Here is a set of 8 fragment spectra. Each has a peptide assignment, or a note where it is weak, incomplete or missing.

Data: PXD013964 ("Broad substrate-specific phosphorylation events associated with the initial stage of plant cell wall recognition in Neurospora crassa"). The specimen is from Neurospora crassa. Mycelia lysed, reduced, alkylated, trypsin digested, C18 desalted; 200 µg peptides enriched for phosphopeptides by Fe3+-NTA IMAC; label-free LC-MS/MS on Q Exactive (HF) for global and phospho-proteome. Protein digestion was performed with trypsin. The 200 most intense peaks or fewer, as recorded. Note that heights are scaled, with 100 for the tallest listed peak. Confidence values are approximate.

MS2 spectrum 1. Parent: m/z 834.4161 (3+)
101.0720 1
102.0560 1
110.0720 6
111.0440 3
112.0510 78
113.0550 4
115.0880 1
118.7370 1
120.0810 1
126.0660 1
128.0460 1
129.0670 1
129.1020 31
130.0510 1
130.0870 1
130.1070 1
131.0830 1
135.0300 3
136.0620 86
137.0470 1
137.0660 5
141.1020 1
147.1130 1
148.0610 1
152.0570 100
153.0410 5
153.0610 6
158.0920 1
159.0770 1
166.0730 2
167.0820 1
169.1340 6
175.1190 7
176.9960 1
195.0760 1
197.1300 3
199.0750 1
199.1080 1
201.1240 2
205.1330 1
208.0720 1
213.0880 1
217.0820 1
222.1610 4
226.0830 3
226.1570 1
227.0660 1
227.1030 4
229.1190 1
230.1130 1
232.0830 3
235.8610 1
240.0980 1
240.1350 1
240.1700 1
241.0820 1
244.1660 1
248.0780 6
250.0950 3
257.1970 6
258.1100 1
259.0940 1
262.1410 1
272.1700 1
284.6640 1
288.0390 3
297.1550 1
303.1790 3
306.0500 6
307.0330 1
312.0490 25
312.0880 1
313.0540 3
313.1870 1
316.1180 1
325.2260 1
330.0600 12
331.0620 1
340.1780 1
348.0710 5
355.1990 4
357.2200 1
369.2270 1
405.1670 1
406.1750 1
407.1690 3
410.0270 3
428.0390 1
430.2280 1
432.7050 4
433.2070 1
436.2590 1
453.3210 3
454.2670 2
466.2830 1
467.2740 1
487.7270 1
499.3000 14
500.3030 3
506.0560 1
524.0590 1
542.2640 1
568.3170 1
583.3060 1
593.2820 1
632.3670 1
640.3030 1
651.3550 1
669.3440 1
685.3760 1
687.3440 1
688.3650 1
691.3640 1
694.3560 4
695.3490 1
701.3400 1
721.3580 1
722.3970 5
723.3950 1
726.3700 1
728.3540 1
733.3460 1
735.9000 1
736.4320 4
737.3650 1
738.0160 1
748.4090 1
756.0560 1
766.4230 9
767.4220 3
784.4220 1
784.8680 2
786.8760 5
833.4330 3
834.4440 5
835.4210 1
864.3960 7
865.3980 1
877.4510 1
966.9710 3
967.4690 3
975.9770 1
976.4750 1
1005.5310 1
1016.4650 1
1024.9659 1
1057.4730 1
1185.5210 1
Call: KKPVPEKVEESEEQPTS[Phospho]PVQR [90%]
Peak labels:
129.1020	b2++
499.3000	y4
766.4230	y7-H3PO4
864.3960	y7
175.1190	y1
257.1970	b2
432.7050	y7++
767.4220	y7-H3PO4 M+1
453.3210	b4
500.3030	y4 M+1
303.1790	y2
487.7270	y8-H2O++
284.6640	y5-H3PO4++
102.0560	imm E
101.0720	imm Q
865.3980	y7 M+1
1016.4650	y17-NH3++
568.3170	y5-H3PO4
433.2070	y7++ M+1
975.9770	y17-H3PO4++
1024.9659	y17++
240.1700	b2-NH3
976.4750	y17-H3PO4++ M+1
158.0920	y1-NH3

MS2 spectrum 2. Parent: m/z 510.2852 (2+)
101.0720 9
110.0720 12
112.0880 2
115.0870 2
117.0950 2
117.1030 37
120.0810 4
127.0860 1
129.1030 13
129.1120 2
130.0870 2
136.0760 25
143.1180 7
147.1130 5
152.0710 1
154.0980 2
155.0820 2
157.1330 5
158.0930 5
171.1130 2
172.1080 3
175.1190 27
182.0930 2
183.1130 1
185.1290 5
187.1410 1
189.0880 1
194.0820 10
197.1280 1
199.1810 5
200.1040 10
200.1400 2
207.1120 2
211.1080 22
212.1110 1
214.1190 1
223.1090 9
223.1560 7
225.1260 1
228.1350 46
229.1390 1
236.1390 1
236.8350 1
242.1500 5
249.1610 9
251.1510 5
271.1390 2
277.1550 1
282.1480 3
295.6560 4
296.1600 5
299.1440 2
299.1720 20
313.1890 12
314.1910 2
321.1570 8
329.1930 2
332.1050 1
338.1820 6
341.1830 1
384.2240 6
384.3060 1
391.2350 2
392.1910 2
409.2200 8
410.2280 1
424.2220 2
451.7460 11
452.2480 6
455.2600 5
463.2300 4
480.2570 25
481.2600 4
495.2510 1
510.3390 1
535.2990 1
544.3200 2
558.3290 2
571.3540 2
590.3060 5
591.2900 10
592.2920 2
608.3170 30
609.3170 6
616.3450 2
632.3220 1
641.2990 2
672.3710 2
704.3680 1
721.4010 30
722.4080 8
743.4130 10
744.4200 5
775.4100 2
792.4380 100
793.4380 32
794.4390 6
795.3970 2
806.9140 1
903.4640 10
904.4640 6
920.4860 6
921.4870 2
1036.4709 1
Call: VQALQAAYR [99%]
Peak labels:
792.4380	y7
228.1350	b2
793.4380	y7 M+1
608.3170	y5
721.4010	y6
175.1190	y1
480.2570	y4
136.0760	imm Y
211.1080	b2-NH3
299.1720	b3
313.1890	int. QAL
200.1040	int. QA
903.4640	y8-NH3
591.2900	y5-NH3
101.0720	imm Q
722.4080	y6 M+1
409.2200	y3
321.1570	y2-NH3
904.4640	y8-NH3 M+1
384.2240	int. ALQA
338.1820	y2
609.3170	y5 M+1
794.4390	y7 M+2
185.1290	int. AL
242.1500	int. LQ
157.1330	int. AL-CO
158.0930	y1-NH3
481.2600	y4 M+1
463.2300	y4-NH3
282.1480	b3-NH3
172.1080	int. QA-CO
200.1400	a2
271.1390	int. QAA
775.4100	y7-NH3
392.1910	y3-NH3
314.1910	int. QAL M+1
129.1120	imm R
112.0880	imm R-NH3
592.2920	y5-NH3 M+1
229.1390	b2 M+1
704.3680	y6-NH3
212.1110	b2-NH3 M+1

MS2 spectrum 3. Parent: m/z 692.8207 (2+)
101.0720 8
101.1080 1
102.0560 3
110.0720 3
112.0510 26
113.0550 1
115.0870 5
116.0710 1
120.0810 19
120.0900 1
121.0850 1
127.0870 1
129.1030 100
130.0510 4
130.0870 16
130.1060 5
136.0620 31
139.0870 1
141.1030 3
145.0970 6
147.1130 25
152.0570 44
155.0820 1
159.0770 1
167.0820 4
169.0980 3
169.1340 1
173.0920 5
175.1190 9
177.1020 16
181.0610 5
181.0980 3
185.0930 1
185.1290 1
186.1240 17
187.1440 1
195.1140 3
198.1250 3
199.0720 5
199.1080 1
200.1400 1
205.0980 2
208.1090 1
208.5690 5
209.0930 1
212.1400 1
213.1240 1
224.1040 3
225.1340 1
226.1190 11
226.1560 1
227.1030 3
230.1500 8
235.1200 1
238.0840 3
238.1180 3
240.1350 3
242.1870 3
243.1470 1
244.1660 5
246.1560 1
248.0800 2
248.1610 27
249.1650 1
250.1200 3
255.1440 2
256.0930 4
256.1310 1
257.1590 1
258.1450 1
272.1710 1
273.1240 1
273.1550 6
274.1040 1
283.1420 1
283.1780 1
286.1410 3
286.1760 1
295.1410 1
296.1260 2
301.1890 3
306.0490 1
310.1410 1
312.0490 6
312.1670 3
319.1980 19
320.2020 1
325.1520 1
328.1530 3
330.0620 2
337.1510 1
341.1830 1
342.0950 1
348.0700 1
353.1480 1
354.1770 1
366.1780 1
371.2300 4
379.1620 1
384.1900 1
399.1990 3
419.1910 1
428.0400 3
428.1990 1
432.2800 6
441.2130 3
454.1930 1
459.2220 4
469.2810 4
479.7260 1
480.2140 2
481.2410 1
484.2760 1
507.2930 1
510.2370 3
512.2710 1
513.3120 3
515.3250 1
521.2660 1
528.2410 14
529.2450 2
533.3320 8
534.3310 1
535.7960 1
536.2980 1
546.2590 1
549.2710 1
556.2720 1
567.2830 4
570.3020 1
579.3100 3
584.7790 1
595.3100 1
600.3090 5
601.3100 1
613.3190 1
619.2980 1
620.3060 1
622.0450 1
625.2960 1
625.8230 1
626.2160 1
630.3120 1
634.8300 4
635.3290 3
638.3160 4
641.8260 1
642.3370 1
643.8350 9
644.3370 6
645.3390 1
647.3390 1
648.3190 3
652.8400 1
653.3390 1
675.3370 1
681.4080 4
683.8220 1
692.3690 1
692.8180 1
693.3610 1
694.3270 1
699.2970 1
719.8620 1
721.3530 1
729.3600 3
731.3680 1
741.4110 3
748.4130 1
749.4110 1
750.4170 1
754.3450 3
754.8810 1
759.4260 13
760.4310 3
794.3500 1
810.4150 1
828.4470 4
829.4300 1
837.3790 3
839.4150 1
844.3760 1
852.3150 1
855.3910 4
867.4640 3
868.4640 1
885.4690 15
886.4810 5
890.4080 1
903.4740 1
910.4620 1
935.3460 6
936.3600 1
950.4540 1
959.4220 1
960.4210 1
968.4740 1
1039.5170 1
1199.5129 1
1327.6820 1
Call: [Acetyl]-SSGKGS[Phospho]PETLATK [99%]
Peak labels:
129.1030	y1-H2O
248.1610	y2
147.1130	y1
319.1980	y3
130.0870	y1-NH3
885.4690	y9-H3PO4
528.2410	b6-H3PO4
759.4260	y7
643.8350	precursor-H3PO4++
533.3320	y5
230.1500	y2-H2O
273.1550	int. SGK
432.2800	y4
935.3460	b9-H2O
644.3370	precursor-H3PO4++ M+1
199.0720	b2-H2O
130.1060	y1-H2O M+1
828.4470	y8-H3PO4
256.0930	b3-H2O
855.3910	b9-H3PO4
459.2220	b5
130.0510	b1
760.4310	y7 M+1
579.3100	y12-H3PO4++
301.1890	y3-H2O
441.2130	b5-H2O
102.0560	a1
754.3450	b8-H3PO4
741.4110	y7-H2O
328.1530	int. PET
255.1440	int. SGK-H2O
529.2450	b6-H3PO4 M+1
683.8220	precursor-H2O++
535.7960	y11-H3PO4++
249.1650	y2 M+1
310.1410	int. PET-H2O
968.4740	b10-H3PO4
692.8180	precursor++
1039.5170	b11-H3PO4
556.2720	y10++
101.1080	imm K
512.2710	int. PETLA
274.1040	b3
625.2960	b7-H3PO4
320.2020	y3 M+1
286.1760	int. TLA
507.2930	y10-H3PO4++
428.1990	b9-H3PO4++
852.3150	b8
619.2980	y12-H2O++
584.7790	y11++
536.2980	y11-H3PO4++ M+1
534.3310	y5 M+1
243.1470	int. GKG
515.3250	y5-H2O
384.1900	b4-H2O
613.3190	int. PETLAT
626.2160	b6

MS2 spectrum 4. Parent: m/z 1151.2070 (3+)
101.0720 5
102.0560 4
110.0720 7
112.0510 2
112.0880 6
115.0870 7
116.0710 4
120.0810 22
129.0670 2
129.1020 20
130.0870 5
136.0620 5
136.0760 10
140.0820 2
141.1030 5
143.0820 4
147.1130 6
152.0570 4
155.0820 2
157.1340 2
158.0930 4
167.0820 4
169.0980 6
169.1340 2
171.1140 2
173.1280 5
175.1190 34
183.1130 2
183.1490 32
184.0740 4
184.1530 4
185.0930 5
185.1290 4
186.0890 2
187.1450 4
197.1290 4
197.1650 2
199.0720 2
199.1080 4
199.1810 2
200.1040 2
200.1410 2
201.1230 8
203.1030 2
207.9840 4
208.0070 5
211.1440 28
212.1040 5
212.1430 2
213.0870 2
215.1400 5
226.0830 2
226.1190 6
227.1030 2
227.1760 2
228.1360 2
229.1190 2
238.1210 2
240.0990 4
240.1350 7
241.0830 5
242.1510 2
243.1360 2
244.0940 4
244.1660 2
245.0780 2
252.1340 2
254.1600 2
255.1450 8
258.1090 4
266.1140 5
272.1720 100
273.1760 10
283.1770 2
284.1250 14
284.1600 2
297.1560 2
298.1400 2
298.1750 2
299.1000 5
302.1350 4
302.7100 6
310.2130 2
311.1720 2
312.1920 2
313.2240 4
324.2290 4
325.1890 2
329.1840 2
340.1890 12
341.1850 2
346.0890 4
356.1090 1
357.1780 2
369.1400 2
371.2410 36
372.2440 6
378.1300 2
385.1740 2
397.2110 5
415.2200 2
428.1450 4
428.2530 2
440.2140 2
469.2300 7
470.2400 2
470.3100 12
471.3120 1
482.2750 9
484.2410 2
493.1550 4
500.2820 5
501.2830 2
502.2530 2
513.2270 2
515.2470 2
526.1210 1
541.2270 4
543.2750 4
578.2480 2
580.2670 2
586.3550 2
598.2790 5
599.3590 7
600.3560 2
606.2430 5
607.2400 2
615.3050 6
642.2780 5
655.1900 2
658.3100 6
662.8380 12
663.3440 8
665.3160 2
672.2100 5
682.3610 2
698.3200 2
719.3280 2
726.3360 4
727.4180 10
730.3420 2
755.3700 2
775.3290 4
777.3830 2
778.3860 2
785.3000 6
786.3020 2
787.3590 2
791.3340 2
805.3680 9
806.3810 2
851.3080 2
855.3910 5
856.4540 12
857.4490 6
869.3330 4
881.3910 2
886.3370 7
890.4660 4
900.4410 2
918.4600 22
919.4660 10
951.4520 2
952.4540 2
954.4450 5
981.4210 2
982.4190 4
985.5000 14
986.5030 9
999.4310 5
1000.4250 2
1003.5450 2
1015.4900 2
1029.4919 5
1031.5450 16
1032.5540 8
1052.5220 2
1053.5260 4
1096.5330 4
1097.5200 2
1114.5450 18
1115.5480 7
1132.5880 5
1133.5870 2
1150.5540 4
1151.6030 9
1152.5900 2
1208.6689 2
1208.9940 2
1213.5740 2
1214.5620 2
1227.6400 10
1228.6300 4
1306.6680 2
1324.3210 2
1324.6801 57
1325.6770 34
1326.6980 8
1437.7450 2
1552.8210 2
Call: KAIDDDFILTIS[Phospho]DNEEDIPLEEEQEVVPR [90%]; else KAIDDDFILT[Phospho]ISDNEEDIPLEEEQEVVPR [5%]
The peaks do not settle the modification site.
Peak labels for the first candidate:
272.1720	y2
1324.6801	y11
371.2410	y3
1325.6770	y11 M+1
175.1190	y1
183.1490	int. IP-CO
211.1440	int. IP
918.4600	b8
120.0810	imm F
1114.5450	y9
1031.5450	b9
985.5000	y8
662.8380	y11++
470.3100	y4
340.1890	int. PLE
856.4540	y7
1227.6400	y10
727.4180	y6
919.4660	b8 M+1
273.1760	y2 M+1
805.3680	b7
986.5030	y8 M+1
201.1230	int. ID-CO
255.1450	y2-NH3
663.3440	y11++ M+1
1032.5540	b9 M+1
1115.5480	y9 M+1
469.2300	int. PLEE
599.3590	y5
658.3100	b6
112.0880	imm R-NH3
372.2440	y3 M+1
1132.5880	b10
101.0720	imm Q
954.4450	y16-NH3++
999.4310	b17-NH3++
215.1400	int. LT
244.0940	int. NE
324.2290	int. IPL
726.3360	int. PLEEEQ
158.0930	y1-NH3
543.2750	b5
313.2240	b3
258.1090	int. EQ
187.1450	int. LT-CO
240.0990	int. EQ-H2O
1096.5330	y9-H2O
185.1290	int. AI
184.1530	int. IP-CO M+1
493.1550	int. DDDF
890.4660	a8
102.0560	imm E
197.1290	int. VP
346.0890	int. DDD
169.1340	int. VP-CO
157.1340	int. AI-CO
428.2530	b4
484.2410	y8-H2O++
900.4410	b8-H2O
199.1810	int. IL-CO
243.1360	int. LE
1133.5870	b10 M+1
245.0780	int. ED
1306.6680	y11-H2O
183.1130	b2-NH3
200.1410	b2
1097.5200	y9-NH3
777.3830	a7
227.1760	int. IL
226.0830	int. NE-H2O
1437.7450	y12
254.1600	y2-H2O
1003.5450	a9
229.1190	int. ID
357.1780	int. QEV
1015.4900	b18-H3PO4++
787.3590	b7-H2O
698.3200	b12-NH3++
378.1300	int. DDF
526.1210	int. S[Phospho]DNE
471.3120	y4 M+1

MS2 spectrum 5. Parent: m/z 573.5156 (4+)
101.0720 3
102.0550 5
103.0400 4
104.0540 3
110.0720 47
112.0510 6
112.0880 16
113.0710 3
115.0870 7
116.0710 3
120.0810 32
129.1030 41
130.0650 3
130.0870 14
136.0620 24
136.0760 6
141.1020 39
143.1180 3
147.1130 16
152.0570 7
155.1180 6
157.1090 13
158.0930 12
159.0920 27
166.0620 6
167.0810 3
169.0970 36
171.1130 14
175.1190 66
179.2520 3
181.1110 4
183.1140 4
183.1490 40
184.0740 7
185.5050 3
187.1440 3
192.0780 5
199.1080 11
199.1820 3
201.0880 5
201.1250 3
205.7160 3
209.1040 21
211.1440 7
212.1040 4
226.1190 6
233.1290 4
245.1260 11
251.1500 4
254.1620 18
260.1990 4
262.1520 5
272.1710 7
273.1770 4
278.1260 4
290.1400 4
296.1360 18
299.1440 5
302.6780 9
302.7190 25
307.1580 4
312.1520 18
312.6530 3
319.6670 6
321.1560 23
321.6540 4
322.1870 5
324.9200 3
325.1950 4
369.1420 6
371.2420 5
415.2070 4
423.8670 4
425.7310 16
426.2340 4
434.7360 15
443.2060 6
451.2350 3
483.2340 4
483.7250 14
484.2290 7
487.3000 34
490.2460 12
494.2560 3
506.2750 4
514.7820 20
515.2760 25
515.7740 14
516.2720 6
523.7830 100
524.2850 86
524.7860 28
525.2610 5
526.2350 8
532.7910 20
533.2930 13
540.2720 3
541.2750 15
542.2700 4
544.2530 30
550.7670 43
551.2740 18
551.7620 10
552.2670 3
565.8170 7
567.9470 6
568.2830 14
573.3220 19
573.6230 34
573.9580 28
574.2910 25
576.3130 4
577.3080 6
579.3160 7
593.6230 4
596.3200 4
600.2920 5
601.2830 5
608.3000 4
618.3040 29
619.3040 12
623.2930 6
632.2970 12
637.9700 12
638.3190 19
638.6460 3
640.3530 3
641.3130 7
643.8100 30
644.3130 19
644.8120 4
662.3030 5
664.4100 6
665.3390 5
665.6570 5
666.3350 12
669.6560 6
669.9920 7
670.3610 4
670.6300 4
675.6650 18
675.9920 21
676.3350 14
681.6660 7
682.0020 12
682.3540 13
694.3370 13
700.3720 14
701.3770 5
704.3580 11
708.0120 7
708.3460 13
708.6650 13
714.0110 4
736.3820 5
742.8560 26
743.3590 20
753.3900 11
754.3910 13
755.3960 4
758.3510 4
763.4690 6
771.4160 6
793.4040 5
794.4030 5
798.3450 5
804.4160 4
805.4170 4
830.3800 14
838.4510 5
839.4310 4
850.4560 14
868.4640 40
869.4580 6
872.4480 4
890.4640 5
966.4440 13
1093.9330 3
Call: APIDRSS[Phospho]PTWGGRPDQPMSR [85%]; else APIDRS[Phospho]SPTWGGRPDQPMSR [15%]
The peaks do not settle the modification site.
Peak labels for the first candidate:
175.1190	y1
550.7670	y10++
141.1020	a2
169.0970	b2
643.8100	y11++
618.3040	y5
159.0920	imm W
742.8560	y13++
743.3590	y13++ M+1
644.3130	y11++ M+1
551.2740	y10++ M+1
112.0880	imm R-NH3
830.3800	y7
157.1090	y1-H2O
694.3370	y12++
682.3540	b13-H3PO4++
158.0930	y1-NH3
619.3040	y5 M+1
632.2970	y16+++
490.2460	y4
245.1260	y2-NH3
601.2830	b16+++
262.1520	y2
600.2920	y5-H2O
670.6300	y17+++
644.8120	y11++ M+2
640.3530	b6
104.0540	imm M
101.0720	imm Q

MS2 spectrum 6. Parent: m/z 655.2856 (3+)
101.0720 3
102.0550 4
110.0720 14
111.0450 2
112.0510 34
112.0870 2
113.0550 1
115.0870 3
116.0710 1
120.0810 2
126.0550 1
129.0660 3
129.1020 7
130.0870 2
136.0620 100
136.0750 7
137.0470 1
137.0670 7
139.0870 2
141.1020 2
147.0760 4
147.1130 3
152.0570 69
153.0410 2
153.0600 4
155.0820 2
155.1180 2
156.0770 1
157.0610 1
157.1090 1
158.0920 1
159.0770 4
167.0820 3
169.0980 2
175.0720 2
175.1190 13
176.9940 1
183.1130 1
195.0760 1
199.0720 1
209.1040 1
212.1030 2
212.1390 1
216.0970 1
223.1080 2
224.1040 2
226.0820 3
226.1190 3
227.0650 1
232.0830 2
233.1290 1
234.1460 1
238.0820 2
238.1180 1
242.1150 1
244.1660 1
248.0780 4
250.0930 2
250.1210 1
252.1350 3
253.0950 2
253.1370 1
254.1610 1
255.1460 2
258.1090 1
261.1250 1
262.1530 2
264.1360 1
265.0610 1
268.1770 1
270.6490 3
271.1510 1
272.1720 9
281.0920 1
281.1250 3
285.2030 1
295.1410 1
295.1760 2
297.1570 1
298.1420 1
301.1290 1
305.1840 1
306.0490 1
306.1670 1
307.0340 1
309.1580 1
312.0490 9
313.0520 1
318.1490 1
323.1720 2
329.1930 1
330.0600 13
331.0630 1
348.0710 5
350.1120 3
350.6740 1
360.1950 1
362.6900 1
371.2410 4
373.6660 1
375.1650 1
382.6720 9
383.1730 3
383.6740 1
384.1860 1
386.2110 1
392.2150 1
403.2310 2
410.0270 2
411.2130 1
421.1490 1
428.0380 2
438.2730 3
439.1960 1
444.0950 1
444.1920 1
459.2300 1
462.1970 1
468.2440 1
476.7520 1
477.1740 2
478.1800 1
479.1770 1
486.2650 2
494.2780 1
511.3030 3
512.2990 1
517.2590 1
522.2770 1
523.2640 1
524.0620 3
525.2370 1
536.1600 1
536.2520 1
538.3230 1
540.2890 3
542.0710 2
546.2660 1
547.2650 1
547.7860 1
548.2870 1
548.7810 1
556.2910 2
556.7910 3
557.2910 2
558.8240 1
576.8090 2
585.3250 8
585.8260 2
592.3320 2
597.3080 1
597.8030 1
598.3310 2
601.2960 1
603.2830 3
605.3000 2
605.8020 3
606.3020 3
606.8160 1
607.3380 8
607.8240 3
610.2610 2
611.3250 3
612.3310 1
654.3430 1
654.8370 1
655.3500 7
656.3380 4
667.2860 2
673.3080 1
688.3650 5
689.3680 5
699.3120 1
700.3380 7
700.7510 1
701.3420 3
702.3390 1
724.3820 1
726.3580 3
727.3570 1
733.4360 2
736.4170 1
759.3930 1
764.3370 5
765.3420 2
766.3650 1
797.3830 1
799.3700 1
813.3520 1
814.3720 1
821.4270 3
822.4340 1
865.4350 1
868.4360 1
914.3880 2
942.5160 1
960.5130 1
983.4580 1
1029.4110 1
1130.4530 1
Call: KRPEPQTDDS[Phospho]EDDVPR [75%]; else KRPEPQT[Phospho]DDSEDDVPR [15%]
The peaks do not settle the modification site.
Peak labels for the first candidate:
175.1190	y1
272.1720	y2
371.2410	y3
102.0550	imm E
101.0720	imm Q
511.3030	b4
112.0870	imm R-NH3
255.1460	y2-NH3
914.3880	y8-H3PO4
486.2650	y4
285.2030	b2
157.1090	y1-H2O
601.2960	y5
158.0920	y1-NH3
254.1610	y2-H2O
736.4170	b6
268.1770	b2-NH3
360.1950	b6-NH3++
476.7520	b8++
1130.4530	y10-H3PO4
1029.4110	y9-H3PO4
494.2780	b4-NH3

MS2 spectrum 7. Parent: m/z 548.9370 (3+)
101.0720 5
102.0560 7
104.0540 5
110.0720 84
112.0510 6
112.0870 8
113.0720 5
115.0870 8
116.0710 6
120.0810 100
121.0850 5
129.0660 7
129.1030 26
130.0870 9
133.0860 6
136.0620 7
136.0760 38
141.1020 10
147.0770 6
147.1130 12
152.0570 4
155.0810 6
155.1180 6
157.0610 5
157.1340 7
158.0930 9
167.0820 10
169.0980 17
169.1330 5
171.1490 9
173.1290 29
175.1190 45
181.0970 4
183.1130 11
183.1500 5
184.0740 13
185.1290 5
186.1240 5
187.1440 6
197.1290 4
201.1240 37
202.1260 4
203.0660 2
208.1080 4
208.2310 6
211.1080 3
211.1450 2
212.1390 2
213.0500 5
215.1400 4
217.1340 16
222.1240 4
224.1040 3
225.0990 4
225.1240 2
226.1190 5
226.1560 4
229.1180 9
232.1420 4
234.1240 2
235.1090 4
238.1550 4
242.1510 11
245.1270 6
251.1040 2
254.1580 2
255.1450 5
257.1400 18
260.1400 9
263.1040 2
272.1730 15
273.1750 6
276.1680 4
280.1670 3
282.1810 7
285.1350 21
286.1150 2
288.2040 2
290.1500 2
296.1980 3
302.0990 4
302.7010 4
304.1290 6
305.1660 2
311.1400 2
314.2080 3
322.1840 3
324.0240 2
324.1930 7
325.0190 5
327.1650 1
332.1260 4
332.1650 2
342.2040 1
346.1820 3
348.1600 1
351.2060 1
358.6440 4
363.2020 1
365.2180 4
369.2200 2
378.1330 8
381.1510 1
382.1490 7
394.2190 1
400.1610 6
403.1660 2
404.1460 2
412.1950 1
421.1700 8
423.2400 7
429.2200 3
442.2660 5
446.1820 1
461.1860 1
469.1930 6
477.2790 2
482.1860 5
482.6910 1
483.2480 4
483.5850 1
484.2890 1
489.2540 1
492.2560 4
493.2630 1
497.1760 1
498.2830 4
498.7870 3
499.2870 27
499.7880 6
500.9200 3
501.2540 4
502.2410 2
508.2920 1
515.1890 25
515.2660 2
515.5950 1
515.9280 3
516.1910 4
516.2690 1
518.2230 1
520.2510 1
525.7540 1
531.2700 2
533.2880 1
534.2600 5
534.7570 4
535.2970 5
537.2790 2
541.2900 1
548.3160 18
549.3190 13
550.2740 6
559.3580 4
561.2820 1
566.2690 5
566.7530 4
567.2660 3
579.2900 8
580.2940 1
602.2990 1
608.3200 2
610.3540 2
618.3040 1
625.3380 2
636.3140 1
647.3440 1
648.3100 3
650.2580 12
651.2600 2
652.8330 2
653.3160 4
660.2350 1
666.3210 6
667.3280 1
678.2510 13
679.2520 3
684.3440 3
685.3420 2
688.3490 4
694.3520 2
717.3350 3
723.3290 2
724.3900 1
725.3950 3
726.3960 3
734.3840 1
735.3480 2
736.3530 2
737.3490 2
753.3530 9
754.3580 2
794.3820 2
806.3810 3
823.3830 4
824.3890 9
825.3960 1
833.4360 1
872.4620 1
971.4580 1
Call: SLIQPALASSSS[Phospho]FTR [70%]; else SLIQPALASSS[Phospho]SFTR [15%]; else SLIQPALASS[Phospho]SSFTR [10%]; else SLIQPALAS[Phospho]SSSFTR [5%]
The peaks do not settle the modification site.
Peak labels for the first candidate:
120.0810	imm F
175.1190	y1
201.1240	b2
173.1290	a2
183.1130	b2-H2O
753.3530	y7-H3PO4
824.3890	y8-H3PO4
158.0930	y1-NH3
112.0870	imm R-NH3
579.2900	y5-H3PO4
423.2400	y3
282.1810	int. PAL
666.3210	y6-H3PO4
121.0850	imm F M+1
442.2660	b4
101.0720	imm Q
202.1260	b2 M+1
492.2560	y4-H3PO4
276.1680	y2
314.2080	b3
296.1980	b3-H2O
610.3540	b6
290.1500	y5-H3PO4++
754.3580	y7-H3PO4 M+1
667.3280	y6-H3PO4 M+1
493.2630	y4-H3PO4 M+1
580.2940	y5-H3PO4 M+1
518.2230	y9++
660.2350	y5-NH3
825.3960	y8-H3PO4 M+1

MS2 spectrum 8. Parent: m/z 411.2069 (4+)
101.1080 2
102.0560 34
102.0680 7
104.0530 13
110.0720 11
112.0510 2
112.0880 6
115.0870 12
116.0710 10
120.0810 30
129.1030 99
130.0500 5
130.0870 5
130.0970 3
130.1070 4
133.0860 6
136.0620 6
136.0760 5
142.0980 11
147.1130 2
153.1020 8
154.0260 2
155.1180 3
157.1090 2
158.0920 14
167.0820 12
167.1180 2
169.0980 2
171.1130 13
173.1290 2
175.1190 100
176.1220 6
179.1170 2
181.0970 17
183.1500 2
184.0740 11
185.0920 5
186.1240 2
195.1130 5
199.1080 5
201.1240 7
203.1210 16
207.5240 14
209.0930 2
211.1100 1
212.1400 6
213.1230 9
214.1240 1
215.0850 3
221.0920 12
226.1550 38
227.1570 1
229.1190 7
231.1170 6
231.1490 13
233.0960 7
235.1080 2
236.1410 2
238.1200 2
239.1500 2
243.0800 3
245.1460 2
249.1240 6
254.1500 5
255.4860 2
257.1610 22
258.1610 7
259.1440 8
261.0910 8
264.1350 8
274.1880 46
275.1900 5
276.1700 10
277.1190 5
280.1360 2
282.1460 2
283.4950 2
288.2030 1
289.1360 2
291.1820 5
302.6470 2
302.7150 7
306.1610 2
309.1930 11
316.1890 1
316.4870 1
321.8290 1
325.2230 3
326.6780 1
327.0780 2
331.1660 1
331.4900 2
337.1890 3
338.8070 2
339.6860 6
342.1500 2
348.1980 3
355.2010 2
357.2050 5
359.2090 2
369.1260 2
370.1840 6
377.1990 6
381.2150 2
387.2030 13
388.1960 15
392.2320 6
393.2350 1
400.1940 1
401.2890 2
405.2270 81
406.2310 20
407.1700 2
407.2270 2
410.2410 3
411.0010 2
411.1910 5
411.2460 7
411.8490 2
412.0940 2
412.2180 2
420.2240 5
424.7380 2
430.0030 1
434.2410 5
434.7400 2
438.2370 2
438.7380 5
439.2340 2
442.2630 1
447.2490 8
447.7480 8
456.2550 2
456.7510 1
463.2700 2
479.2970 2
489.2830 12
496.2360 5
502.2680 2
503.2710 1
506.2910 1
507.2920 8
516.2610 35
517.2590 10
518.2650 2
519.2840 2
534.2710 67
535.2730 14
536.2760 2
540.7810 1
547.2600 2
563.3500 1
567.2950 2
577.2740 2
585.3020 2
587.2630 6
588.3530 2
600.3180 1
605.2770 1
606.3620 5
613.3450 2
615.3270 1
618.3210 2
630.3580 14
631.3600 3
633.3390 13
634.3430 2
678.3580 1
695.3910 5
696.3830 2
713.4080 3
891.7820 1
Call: KFEPKT[Phospho]PTVEMVR [98%]
Peak labels:
175.1190	y1
405.2270	y3
534.2710	y4
274.1880	y2
226.1550	int. PK
516.2610	y4-H2O
102.0560	imm E
120.0810	imm F
257.1610	y2-NH3
406.2310	y3 M+1
181.0970	int. PT-H2O
203.1210	y3++
388.1960	y3-NH3
535.2730	y4 M+1
158.0920	y1-NH3
630.3580	b5
387.2030	b3-H2O
104.0530	imm M
171.1130	int. PT-CO
633.3390	y5
276.1700	b2
261.0910	int. EM
259.1440	b2-NH3
258.1610	b2-H2O
201.1240	int. TV
229.1190	int. VE
233.0960	int. EM-CO
231.1170	int. MV
370.1840	b9+++
249.1240	int. FE-CO
176.1220	y1 M+1
112.0880	imm R-NH3
277.1190	int. FE
199.1080	int. PT
496.2360	b8-H2O++
275.1900	y2 M+1
357.2050	b6-H3PO4++
631.3600	b5 M+1
713.4080	b6-H3PO4
243.0800	int. EM-H2O
173.1290	int. TV-CO
634.3430	y5 M+1
502.2680	b4
456.2550	b8-H3PO4++
157.1090	y1-H2O
101.1080	a1
536.2760	y4 M+2
407.1700	int. PKT[Phospho]
613.3450	b5-NH3
503.2710	b4 M+1
227.1570	int. PK M+1
211.1100	int. VE-H2O
615.3270	y5-H2O